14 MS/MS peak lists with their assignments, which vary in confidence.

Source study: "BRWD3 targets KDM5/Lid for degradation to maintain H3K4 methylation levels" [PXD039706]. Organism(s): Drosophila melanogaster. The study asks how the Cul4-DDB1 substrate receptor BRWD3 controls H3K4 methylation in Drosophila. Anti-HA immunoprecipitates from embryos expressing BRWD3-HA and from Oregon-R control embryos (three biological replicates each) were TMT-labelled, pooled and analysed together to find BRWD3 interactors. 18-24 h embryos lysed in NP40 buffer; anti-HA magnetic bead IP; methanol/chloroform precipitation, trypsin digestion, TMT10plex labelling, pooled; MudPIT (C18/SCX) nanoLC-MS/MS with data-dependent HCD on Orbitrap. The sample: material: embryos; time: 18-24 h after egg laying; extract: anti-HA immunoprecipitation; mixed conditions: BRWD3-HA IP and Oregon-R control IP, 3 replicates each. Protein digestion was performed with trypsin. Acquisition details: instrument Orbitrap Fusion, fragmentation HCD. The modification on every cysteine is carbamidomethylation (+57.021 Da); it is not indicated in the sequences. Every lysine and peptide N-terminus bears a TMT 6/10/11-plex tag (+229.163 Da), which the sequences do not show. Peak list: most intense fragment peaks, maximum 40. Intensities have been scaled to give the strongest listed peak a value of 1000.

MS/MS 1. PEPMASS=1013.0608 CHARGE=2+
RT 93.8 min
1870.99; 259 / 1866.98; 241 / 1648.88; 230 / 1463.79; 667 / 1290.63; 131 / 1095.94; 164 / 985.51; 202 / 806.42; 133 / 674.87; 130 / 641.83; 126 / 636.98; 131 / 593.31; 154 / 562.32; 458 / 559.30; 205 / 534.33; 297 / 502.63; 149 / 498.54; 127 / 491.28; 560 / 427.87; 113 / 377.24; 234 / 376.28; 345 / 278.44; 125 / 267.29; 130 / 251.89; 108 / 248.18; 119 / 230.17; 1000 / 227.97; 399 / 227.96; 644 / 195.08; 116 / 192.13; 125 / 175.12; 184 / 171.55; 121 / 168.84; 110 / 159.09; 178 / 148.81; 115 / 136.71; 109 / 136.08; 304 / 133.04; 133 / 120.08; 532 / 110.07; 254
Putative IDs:
1) FNAPGAQQFVFLLSTR [fairly confident]
Mass error: +1.2 ppm | Matched intensity: 44%
Interpreted peaks:
1870.99; 259 unknown / 1866.98; 241 unknown / 1648.88; 230 y15 / 1463.79; 667 y13 / 1290.63; 131 unknown / 1095.94; 164 unknown / 985.51; 202 unknown / 806.42; 133 unknown / 674.87; 130 y12-H2O++ / 641.83; 126 unknown / 636.98; 131 unknown / 593.31; 154 unknown / 562.32; 458 b3 / 559.30; 205 unknown / 534.33; 297 a3 / 502.63; 149 unknown / 498.54; 127 unknown / 491.28; 560 b2 / 427.87; 113 unknown / 377.24; 234 b1 / 376.28; 345 unknown / 278.44; 125 unknown / 267.29; 130 unknown / 251.89; 108 unknown / 248.18; 119 unknown / 230.17; 1000 intact tag / 227.97; 399 unknown / 227.96; 644 unknown / 195.08; 116 unknown / 192.13; 125 unknown / 175.12; 184 y1 / 171.55; 121 unknown / 168.84; 110 unknown / 159.09; 178 unknown / 148.81; 115 unknown / 136.71; 109 unknown / 136.08; 304 unknown / 133.04; 133 unknown / 120.08; 532 imm. F / 110.07; 254 unknown

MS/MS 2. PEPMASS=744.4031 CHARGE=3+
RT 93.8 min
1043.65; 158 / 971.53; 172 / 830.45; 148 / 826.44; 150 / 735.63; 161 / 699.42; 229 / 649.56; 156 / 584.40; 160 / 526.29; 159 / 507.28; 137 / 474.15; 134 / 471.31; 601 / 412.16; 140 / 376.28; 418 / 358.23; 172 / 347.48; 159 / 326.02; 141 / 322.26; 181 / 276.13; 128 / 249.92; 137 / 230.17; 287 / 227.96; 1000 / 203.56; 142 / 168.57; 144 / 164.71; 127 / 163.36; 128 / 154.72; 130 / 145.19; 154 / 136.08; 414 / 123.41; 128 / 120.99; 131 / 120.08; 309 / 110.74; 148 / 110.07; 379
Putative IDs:
1) GALLDNSAYLQFM(ox)WK [fairly confident]
Mass error: +0.6 ppm | Matched intensity: 37%
Interpreted peaks:
1043.65; 158 unknown / 971.53; 172 b8 / 830.45; 148 unknown / 826.44; 150 unknown / 735.63; 161 unknown / 699.42; 229 b5 / 649.56; 156 unknown / 584.40; 160 b4 / 526.29; 159 unknown / 507.28; 137 unknown / 474.15; 134 unknown / 471.31; 601 b3 / 412.16; 140 unknown / 376.28; 418 y1 / 358.23; 172 b2 / 347.48; 159 unknown / 326.02; 141 unknown / 322.26; 181 unknown / 276.13; 128 unknown / 249.92; 137 unknown / 230.17; 287 intact tag / 227.96; 1000 unknown / 203.56; 142 unknown / 168.57; 144 unknown / 164.71; 127 unknown / 163.36; 128 unknown / 154.72; 130 unknown / 145.19; 154 unknown / 136.08; 414 imm. Y / 123.41; 128 unknown / 120.99; 131 unknown / 120.08; 309 imm. F / 110.74; 148 unknown / 110.07; 379 unknown

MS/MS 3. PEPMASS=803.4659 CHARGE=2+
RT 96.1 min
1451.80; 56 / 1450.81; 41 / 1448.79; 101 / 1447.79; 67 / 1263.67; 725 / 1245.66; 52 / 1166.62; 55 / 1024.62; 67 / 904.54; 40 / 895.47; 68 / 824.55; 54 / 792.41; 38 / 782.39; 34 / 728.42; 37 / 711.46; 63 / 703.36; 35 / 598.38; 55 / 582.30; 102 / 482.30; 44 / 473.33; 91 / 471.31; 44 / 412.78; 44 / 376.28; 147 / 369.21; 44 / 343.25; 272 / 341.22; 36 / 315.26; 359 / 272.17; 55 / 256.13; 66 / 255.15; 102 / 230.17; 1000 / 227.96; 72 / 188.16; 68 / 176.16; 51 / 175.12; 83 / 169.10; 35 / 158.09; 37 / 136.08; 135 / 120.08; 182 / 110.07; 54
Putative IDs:
1) IPASILAEFYPR [confident]
Mass error: +2.7 ppm | Matched intensity: 78%
Interpreted peaks:
1451.80; 56 unknown / 1450.81; 41 unknown / 1448.79; 101 unknown / 1447.79; 67 unknown / 1263.67; 725 y11 / 1245.66; 52 y11-H2O / 1166.62; 55 y10 / 1024.62; 67 b8 / 904.54; 40 unknown / 895.47; 68 y7 / 824.55; 54 b6 / 792.41; 38 unknown / 782.39; 34 y6 / 728.42; 37 unknown / 711.46; 63 b5 / 703.36; 35 unknown / 598.38; 55 b4 / 582.30; 102 y4 / 482.30; 44 int. PASIL / 473.33; 91 unknown / 471.31; 44 unknown / 412.78; 44 unknown / 376.28; 147 unknown / 369.21; 44 int. PASI / 343.25; 272 b1 / 341.22; 36 unknown / 315.26; 359 a1 / 272.17; 55 y2 / 256.13; 66 int. PAS / 255.15; 102 y2-NH3 / 230.17; 1000 intact tag / 227.96; 72 unknown / 188.16; 68 unknown / 176.16; 51 unknown / 175.12; 83 y1 / 169.10; 35 int. PA / 158.09; 37 y1-NH3 / 136.08; 135 imm. Y / 120.08; 182 imm. F / 110.07; 54 unknown

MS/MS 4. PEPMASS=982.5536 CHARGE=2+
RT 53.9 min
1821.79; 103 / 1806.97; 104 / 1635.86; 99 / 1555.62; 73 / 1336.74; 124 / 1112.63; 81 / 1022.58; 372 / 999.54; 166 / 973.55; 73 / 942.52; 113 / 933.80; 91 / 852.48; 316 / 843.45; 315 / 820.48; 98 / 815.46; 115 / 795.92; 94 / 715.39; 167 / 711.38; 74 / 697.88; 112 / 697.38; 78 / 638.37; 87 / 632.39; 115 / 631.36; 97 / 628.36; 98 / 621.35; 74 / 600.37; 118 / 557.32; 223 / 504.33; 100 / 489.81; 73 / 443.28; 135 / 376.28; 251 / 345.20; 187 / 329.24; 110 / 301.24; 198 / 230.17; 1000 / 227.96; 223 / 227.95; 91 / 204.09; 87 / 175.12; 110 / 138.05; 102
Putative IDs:
1) VNNASQVGLGYQQK [confident]
Mass error: +1.7 ppm | Matched intensity: 70%
Interpreted peaks:
1821.79; 103 unknown / 1806.97; 104 unknown / 1635.86; 99 y13 / 1555.62; 73 unknown / 1336.74; 124 y10 / 1112.63; 81 b9 / 1022.58; 372 y7 / 999.54; 166 b8 / 973.55; 73 p-H2O++ / 942.52; 113 b7 / 933.80; 91 unknown / 852.48; 316 y5 / 843.45; 315 b6 / 820.48; 98 unknown / 815.46; 115 a6 / 795.92; 94 unknown / 715.39; 167 b5 / 711.38; 74 unknown / 697.88; 112 unknown / 697.38; 78 b5-H2O / 638.37; 87 unknown / 632.39; 115 y3 / 631.36; 97 unknown / 628.36; 98 b4 / 621.35; 74 unknown / 600.37; 118 a4 / 557.32; 223 b3 / 504.33; 100 y2 / 489.81; 73 unknown / 443.28; 135 b2 / 376.28; 251 y1 / 345.20; 187 unknown / 329.24; 110 b1 / 301.24; 198 a1 / 230.17; 1000 intact tag / 227.96; 223 unknown / 227.95; 91 unknown / 204.09; 87 unknown / 175.12; 110 unknown / 138.05; 102 unknown

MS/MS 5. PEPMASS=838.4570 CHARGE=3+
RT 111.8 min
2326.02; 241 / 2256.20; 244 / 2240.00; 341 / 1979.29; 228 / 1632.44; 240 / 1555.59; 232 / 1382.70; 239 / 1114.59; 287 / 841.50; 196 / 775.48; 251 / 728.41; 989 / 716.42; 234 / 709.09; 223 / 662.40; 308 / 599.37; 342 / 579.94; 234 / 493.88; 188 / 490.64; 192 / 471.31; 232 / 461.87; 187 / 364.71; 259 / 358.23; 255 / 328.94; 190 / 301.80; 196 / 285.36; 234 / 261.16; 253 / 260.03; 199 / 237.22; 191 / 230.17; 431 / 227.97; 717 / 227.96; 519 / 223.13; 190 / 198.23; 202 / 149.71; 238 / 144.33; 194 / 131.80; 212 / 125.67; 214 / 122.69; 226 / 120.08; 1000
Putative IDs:
1) QIQELASDFLSNYIFLAVGR [fairly confident]
Mass error: -1.5 ppm | Matched intensity: 37%
Interpreted peaks:
2326.02; 241 unknown / 2256.20; 244 unknown / 2240.00; 341 unknown / 1979.29; 228 unknown / 1632.44; 240 unknown / 1555.59; 232 unknown / 1382.70; 239 unknown / 1114.59; 287 b8 / 841.50; 196 b5 / 775.48; 251 y7 / 728.41; 989 b4 / 716.42; 234 unknown / 709.09; 223 unknown / 662.40; 308 y6 / 599.37; 342 b3 / 579.94; 234 unknown / 493.88; 188 unknown / 490.64; 192 unknown / 471.31; 232 b2 / 461.87; 187 unknown / 364.71; 259 unknown / 358.23; 255 b1 / 328.94; 190 unknown / 301.80; 196 unknown / 285.36; 234 unknown / 261.16; 253 unknown / 260.03; 199 unknown / 237.22; 191 unknown / 230.17; 431 intact tag / 227.97; 717 unknown / 227.96; 519 unknown / 223.13; 190 unknown / 198.23; 202 unknown / 149.71; 238 unknown / 144.33; 194 unknown / 131.80; 212 unknown / 125.67; 214 unknown / 122.69; 226 unknown / 120.08; 1000 imm. F

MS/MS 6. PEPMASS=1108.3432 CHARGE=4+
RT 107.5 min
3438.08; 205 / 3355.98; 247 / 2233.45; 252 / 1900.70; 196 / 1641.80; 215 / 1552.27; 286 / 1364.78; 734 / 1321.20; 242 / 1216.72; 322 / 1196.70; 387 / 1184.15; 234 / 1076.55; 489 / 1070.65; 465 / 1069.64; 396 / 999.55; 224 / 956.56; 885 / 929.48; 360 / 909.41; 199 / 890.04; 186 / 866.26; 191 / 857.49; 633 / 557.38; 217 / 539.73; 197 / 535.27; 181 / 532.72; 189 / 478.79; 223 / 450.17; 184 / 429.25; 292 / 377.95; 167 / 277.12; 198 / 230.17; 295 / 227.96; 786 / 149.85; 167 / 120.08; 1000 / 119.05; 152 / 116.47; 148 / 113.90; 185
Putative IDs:
1) TLLGQDVIFLSDCVGSEVEAACKDPAPGSVILLENVR [tentative]
Interpreted peaks:
3438.08; 205 unknown / 3355.98; 247 unknown / 2233.45; 252 unknown / 1900.70; 196 unknown / 1641.80; 215 unknown / 1552.27; 286 unknown / 1364.78; 734 y13 / 1321.20; 242 unknown / 1216.72; 322 b9 / 1196.70; 387 y11 / 1184.15; 234 y20++ / 1076.55; 489 unknown / 1070.65; 465 b8 M+1 / 1069.64; 396 b8 / 999.55; 224 unknown / 956.56; 885 b7 / 929.48; 360 unknown / 909.41; 199 unknown / 890.04; 186 unknown / 866.26; 191 unknown / 857.49; 633 b6 / 557.38; 217 b3 / 539.73; 197 unknown / 535.27; 181 unknown / 532.72; 189 unknown / 478.79; 223 unknown / 450.17; 184 unknown / 429.25; 292 unknown / 377.95; 167 unknown / 277.12; 198 unknown / 230.17; 295 intact tag / 227.96; 786 unknown / 149.85; 167 unknown / 120.08; 1000 imm. F / 119.05; 152 unknown / 116.47; 148 unknown / 113.90; 185 unknown

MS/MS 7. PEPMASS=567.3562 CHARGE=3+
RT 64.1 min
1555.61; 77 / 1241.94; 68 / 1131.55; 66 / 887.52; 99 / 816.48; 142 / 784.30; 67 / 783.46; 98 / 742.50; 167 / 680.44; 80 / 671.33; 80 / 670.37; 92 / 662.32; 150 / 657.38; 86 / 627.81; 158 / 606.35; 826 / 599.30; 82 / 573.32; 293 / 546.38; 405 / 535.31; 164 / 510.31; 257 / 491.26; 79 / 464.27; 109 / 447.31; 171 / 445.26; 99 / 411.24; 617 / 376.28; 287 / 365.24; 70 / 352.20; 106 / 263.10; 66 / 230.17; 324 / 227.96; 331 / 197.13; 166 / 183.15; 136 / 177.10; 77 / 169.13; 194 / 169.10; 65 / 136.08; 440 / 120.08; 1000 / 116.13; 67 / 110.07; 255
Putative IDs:
1) YAAAPLAAPVVAK [confident]
Mass error: +1.7 ppm | Matched intensity: 39%
Interpreted peaks:
1555.61; 77 unknown / 1241.94; 68 unknown / 1131.55; 66 unknown / 887.52; 99 b7 / 816.48; 142 b6 / 784.30; 67 unknown / 783.46; 98 unknown / 742.50; 167 y5 / 680.44; 80 unknown / 671.33; 80 unknown / 670.37; 92 unknown / 662.32; 150 unknown / 657.38; 86 unknown / 627.81; 158 unknown / 606.35; 826 b4 / 599.30; 82 unknown / 573.32; 293 unknown / 546.38; 405 y3 / 535.31; 164 b3 / 510.31; 257 unknown / 491.26; 79 unknown / 464.27; 109 b2 / 447.31; 171 y2 / 445.26; 99 unknown / 411.24; 617 unknown / 376.28; 287 y1 / 365.24; 70 a1 / 352.20; 106 unknown / 263.10; 66 unknown / 230.17; 324 intact tag / 227.96; 331 unknown / 197.13; 166 unknown / 183.15; 136 unknown / 177.10; 77 unknown / 169.13; 194 unknown / 169.10; 65 unknown / 136.08; 440 imm. Y / 120.08; 1000 unknown / 116.13; 67 unknown / 110.07; 255 unknown

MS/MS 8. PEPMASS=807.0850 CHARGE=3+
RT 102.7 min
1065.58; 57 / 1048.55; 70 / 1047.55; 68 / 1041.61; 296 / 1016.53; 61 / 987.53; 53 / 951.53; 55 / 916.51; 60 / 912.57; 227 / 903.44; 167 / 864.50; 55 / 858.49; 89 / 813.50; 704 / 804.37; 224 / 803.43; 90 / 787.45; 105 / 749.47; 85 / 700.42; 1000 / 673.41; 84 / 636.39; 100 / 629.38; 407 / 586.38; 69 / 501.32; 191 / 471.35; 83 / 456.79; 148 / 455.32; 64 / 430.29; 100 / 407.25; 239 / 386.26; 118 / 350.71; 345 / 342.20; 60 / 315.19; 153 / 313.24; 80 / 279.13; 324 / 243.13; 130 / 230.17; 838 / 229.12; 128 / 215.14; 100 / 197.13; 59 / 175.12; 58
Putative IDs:
1) LGECDVIEQVMIGEDTLLR [fairly confident]
Mass error: -0.2 ppm | Matched intensity: 25%
Interpreted peaks:
1065.58; 57 unknown / 1048.55; 70 y9 M+1 / 1047.55; 68 y9 / 1041.61; 296 unknown / 1016.53; 61 b7 / 987.53; 53 unknown / 951.53; 55 unknown / 916.51; 60 y8 / 912.57; 227 unknown / 903.44; 167 b6 / 864.50; 55 unknown / 858.49; 89 unknown / 813.50; 704 unknown / 804.37; 224 b5 / 803.43; 90 y7 / 787.45; 105 unknown / 749.47; 85 unknown / 700.42; 1000 unknown / 673.41; 84 unknown / 636.39; 100 unknown / 629.38; 407 unknown / 586.38; 69 unknown / 501.32; 191 a3 / 471.35; 83 unknown / 456.79; 148 unknown / 455.32; 64 unknown / 430.29; 100 unknown / 407.25; 239 unknown / 386.26; 118 unknown / 350.71; 345 unknown / 342.20; 60 unknown / 315.19; 153 unknown / 313.24; 80 unknown / 279.13; 324 unknown / 243.13; 130 unknown / 230.17; 838 intact tag / 229.12; 128 unknown / 215.14; 100 unknown / 197.13; 59 unknown / 175.12; 58 y1

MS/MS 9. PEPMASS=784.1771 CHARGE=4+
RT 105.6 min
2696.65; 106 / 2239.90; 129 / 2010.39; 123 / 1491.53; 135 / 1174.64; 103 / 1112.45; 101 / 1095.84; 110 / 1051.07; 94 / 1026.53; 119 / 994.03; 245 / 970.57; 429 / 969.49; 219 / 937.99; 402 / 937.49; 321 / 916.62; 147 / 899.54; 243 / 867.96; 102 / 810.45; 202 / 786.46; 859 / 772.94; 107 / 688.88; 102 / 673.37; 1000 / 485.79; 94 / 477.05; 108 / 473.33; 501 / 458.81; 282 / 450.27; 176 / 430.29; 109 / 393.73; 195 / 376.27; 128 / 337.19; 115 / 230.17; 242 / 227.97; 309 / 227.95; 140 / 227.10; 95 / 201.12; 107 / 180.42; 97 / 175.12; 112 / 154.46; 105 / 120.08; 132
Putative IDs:
1) SLQDIIAILGM(ox)DELSEEDKLTVAR [fairly confident]
Mass error: -6.4 ppm | Matched intensity: 55%
Interpreted peaks:
2696.65; 106 unknown / 2239.90; 129 unknown / 2010.39; 123 unknown / 1491.53; 135 unknown / 1174.64; 103 y19++ / 1112.45; 101 unknown / 1095.84; 110 unknown / 1051.07; 94 unknown / 1026.53; 119 unknown / 994.03; 245 unknown / 970.57; 429 b7 / 969.49; 219 y15++ / 937.99; 402 y15-CH4SO++ M+1 / 937.49; 321 y15-CH4SO++ / 916.62; 147 y6 / 899.54; 243 b6 / 867.96; 102 unknown / 810.45; 202 unknown / 786.46; 859 b5 / 772.94; 107 unknown / 688.88; 102 y10++ / 673.37; 1000 b4 / 485.79; 94 unknown / 477.05; 108 unknown / 473.33; 501 unknown / 458.81; 282 y6++ / 450.27; 176 unknown / 430.29; 109 b2 / 393.73; 195 unknown / 376.27; 128 unknown / 337.19; 115 unknown / 230.17; 242 intact tag / 227.97; 309 unknown / 227.95; 140 unknown / 227.10; 95 unknown / 201.12; 107 int. LS / 180.42; 97 unknown / 175.12; 112 y1 / 154.46; 105 unknown / 120.08; 132 unknown

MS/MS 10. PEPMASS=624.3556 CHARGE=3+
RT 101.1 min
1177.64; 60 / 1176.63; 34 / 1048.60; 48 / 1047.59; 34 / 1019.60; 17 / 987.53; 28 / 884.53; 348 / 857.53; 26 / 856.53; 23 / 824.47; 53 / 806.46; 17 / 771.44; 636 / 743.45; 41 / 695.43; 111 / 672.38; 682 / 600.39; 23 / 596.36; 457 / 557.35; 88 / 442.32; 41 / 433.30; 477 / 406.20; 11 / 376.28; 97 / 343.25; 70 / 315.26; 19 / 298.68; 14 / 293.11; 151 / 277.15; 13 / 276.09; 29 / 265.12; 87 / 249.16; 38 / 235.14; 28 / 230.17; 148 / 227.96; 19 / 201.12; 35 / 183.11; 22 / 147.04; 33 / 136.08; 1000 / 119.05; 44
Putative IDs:
1) LVDDVIYEVYGK [confident]
Mass error: -2.3 ppm | Matched intensity: 93%
Interpreted peaks:
1177.64; 60 unknown / 1176.63; 34 b8 / 1048.60; 48 unknown / 1047.59; 34 b7 / 1019.60; 17 a7 / 987.53; 28 y6 / 884.53; 348 b6 / 857.53; 26 unknown / 856.53; 23 a6 / 824.47; 53 y5 / 806.46; 17 y5-H2O / 771.44; 636 b5 / 743.45; 41 a5 / 695.43; 111 y4 / 672.38; 682 b4 / 600.39; 23 unknown / 596.36; 457 y3 / 557.35; 88 b3 / 442.32; 41 b2 / 433.30; 477 y2 / 406.20; 11 int. IYE / 376.28; 97 y1 / 343.25; 70 b1 / 315.26; 19 a1 / 298.68; 14 y3++ / 293.11; 151 int. YE / 277.15; 13 int. IY / 276.09; 29 unknown / 265.12; 87 int. YE-CO / 249.16; 38 int. IY-CO / 235.14; 28 unknown / 230.17; 148 intact tag / 227.96; 19 unknown / 201.12; 35 unknown / 183.11; 22 unknown / 147.04; 33 unknown / 136.08; 1000 imm. Y / 119.05; 44 unknown

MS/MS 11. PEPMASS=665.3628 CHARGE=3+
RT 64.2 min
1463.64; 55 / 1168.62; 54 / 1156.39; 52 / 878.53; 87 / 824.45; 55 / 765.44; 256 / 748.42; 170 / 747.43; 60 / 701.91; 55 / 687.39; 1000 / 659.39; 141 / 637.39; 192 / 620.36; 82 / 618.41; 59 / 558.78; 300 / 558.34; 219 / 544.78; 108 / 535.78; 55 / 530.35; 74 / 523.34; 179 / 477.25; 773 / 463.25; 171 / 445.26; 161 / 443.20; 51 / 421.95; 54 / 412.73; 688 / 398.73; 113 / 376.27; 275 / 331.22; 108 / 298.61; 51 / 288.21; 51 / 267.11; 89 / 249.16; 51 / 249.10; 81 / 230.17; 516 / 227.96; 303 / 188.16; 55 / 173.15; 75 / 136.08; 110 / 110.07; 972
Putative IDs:
1) TNLEHEYIQNFK [confident]
Mass error: -0.5 ppm | Matched intensity: 82%
Interpreted peaks:
1463.64; 55 unknown / 1168.62; 54 unknown / 1156.39; 52 unknown / 878.53; 87 y5 / 824.45; 55 b5 / 765.44; 256 y4 / 748.42; 170 y4-NH3 / 747.43; 60 y4-H2O / 701.91; 55 unknown / 687.39; 1000 b4 / 659.39; 141 a4 / 637.39; 192 y3 / 620.36; 82 y3-NH3 / 618.41; 59 unknown / 558.78; 300 b7++ / 558.34; 219 b3 / 544.78; 108 unknown / 535.78; 55 unknown / 530.35; 74 a3 / 523.34; 179 y2 / 477.25; 773 b6++ / 463.25; 171 unknown / 445.26; 161 b2 / 443.20; 51 unknown / 421.95; 54 unknown / 412.73; 688 b5++ / 398.73; 113 unknown / 376.27; 275 y1 / 331.22; 108 b1 / 298.61; 51 unknown / 288.21; 51 unknown / 267.11; 89 int. EH / 249.16; 51 unknown / 249.10; 81 int. EH-H2O / 230.17; 516 intact tag / 227.96; 303 unknown / 188.16; 55 unknown / 173.15; 75 unknown / 136.08; 110 imm. Y / 110.07; 972 imm. H

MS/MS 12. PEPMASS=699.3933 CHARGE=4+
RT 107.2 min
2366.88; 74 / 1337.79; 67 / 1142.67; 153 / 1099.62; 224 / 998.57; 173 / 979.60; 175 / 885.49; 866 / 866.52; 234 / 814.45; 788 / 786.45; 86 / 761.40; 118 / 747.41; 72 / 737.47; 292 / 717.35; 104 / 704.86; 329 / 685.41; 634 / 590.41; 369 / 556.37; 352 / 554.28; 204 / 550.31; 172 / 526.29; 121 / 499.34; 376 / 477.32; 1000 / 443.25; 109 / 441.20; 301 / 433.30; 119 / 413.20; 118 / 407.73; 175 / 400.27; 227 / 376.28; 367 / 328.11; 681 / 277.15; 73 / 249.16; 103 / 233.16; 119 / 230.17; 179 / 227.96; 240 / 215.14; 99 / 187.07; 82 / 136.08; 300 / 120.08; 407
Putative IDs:
1) AVVGEEALTPDDLLYLEFLTK [confident]
Mass error: -0.6 ppm | Matched intensity: 83%
Interpreted peaks:
2366.88; 74 unknown / 1337.79; 67 unknown / 1142.67; 153 y7 / 1099.62; 224 b9 / 998.57; 173 b8 / 979.60; 175 y6 / 885.49; 866 b7 / 866.52; 234 y5 / 814.45; 788 b6 / 786.45; 86 a6 / 761.40; 118 unknown / 747.41; 72 unknown / 737.47; 292 y4 / 717.35; 104 int. PDDLLY / 704.86; 329 unknown / 685.41; 634 b5 / 590.41; 369 y3 / 556.37; 352 b4 / 554.28; 204 int. PDDLL / 550.31; 172 unknown / 526.29; 121 unknown / 499.34; 376 b3 / 477.32; 1000 y2 / 443.25; 109 unknown / 441.20; 301 int. PDDL / 433.30; 119 unknown / 413.20; 118 unknown / 407.73; 175 unknown / 400.27; 227 b2 / 376.28; 367 y1 / 328.11; 681 int. PDD / 277.15; 73 int. LY / 249.16; 103 int. LY-CO / 233.16; 119 unknown / 230.17; 179 intact tag / 227.96; 240 unknown / 215.14; 99 int. LT / 187.07; 82 int. GE / 136.08; 300 imm. Y / 120.08; 407 imm. F

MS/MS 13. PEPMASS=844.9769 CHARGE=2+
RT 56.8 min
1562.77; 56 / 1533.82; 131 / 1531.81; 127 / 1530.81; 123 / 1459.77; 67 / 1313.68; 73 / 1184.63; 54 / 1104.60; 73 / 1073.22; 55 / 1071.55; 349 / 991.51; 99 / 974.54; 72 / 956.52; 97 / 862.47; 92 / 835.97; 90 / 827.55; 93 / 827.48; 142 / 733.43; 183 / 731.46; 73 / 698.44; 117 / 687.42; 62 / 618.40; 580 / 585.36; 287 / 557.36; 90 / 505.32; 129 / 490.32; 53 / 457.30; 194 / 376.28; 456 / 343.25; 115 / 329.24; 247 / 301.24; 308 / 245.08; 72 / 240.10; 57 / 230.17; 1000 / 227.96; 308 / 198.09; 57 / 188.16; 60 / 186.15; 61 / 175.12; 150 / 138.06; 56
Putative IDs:
1) VQQIEEDLEK [confident]
Mass error: -0.3 ppm | Matched intensity: 73%
Interpreted peaks:
1562.77; 56 unknown / 1533.82; 131 unknown / 1531.81; 127 unknown / 1530.81; 123 unknown / 1459.77; 67 unknown / 1313.68; 73 b9 / 1184.63; 54 b8 / 1104.60; 73 y7 / 1073.22; 55 unknown / 1071.55; 349 b7 / 991.51; 99 y6 / 974.54; 72 unknown / 956.52; 97 b6 / 862.47; 92 y5 / 835.97; 90 p-H2O++ / 827.55; 93 unknown / 827.48; 142 b5 / 733.43; 183 y4 / 731.46; 73 unknown / 698.44; 117 b4 / 687.42; 62 unknown / 618.40; 580 y3 / 585.36; 287 b3 / 557.36; 90 a3 / 505.32; 129 y2 / 490.32; 53 unknown / 457.30; 194 b2 / 376.28; 456 y1 / 343.25; 115 unknown / 329.24; 247 b1 / 301.24; 308 a1 / 245.08; 72 int. ED / 240.10; 57 unknown / 230.17; 1000 intact tag / 227.96; 308 unknown / 198.09; 57 unknown / 188.16; 60 unknown / 186.15; 61 unknown / 175.12; 150 unknown / 138.06; 56 unknown

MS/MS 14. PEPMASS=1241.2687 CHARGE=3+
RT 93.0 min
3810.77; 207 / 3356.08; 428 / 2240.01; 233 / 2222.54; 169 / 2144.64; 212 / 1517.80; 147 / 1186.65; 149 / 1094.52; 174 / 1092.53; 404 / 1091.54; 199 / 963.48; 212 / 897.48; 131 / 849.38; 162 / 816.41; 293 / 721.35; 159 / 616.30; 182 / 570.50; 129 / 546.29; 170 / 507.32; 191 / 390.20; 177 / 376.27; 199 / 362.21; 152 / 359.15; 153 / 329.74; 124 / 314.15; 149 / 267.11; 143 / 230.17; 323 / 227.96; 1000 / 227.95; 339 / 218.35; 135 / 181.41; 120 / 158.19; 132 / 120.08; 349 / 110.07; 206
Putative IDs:
1) CPESLFQPSFLGM(ox)EACGIHETTYNSIMK [fairly confident]
Mass error: +3.8 ppm | Matched intensity: 34%
Interpreted peaks:
3810.77; 207 unknown / 3356.08; 428 unknown / 2240.01; 233 unknown / 2222.54; 169 unknown / 2144.64; 212 unknown / 1517.80; 147 unknown / 1186.65; 149 y8 / 1094.52; 174 unknown / 1092.53; 404 unknown / 1091.54; 199 b7 / 963.48; 212 b6 / 897.48; 131 unknown / 849.38; 162 unknown / 816.41; 293 b5 / 721.35; 159 unknown / 616.30; 182 b3 / 570.50; 129 unknown / 546.29; 170 unknown / 507.32; 191 y2 / 390.20; 177 b1 / 376.27; 199 y1 / 362.21; 152 a1 / 359.15; 153 unknown / 329.74; 124 unknown / 314.15; 149 unknown / 267.11; 143 unknown / 230.17; 323 intact tag / 227.96; 1000 unknown / 227.95; 339 unknown / 218.35; 135 unknown / 181.41; 120 unknown / 158.19; 132 unknown / 120.08; 349 imm. F / 110.07; 206 imm. H